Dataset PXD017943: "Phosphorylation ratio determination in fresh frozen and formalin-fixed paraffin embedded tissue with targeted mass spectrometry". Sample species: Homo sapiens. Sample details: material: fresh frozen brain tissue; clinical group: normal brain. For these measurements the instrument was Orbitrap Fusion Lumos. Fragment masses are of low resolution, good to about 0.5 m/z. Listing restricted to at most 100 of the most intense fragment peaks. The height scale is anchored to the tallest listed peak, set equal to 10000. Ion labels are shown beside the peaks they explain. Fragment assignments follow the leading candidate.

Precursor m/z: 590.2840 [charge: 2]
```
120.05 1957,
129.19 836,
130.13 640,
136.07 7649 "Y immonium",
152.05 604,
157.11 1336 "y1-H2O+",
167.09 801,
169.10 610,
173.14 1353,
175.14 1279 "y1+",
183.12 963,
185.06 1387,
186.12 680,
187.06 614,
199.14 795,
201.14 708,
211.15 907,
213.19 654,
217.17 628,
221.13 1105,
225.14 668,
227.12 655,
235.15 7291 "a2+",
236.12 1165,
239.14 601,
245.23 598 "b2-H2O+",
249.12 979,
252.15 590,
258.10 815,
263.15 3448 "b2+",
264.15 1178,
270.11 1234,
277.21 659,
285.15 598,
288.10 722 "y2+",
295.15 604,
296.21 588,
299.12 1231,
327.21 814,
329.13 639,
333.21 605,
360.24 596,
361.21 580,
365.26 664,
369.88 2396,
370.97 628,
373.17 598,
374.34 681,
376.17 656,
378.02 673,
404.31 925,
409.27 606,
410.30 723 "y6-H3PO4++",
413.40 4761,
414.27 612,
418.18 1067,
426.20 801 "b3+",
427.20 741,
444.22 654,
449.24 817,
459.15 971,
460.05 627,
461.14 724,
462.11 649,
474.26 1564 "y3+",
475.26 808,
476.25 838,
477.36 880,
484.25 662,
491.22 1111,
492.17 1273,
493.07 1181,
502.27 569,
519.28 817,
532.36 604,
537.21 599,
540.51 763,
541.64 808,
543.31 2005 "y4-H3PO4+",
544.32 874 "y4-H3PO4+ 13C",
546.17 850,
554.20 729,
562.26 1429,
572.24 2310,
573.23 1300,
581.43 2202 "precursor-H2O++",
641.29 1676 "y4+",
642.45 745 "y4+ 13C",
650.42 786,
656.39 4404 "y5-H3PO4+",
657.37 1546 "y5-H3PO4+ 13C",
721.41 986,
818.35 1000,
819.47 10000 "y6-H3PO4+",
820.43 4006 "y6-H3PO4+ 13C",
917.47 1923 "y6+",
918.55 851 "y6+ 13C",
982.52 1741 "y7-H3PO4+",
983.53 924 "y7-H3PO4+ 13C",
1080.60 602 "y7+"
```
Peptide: VYYLS[+79.9663]WLR
ID confidence: high
PTMs: phosphorylation on S5; Theoretical neutral mass: 1178.5525 Da; Precursor mass error: +0.8 ppm; Intensity explained: 46%; Order not fixed by the main ion series: none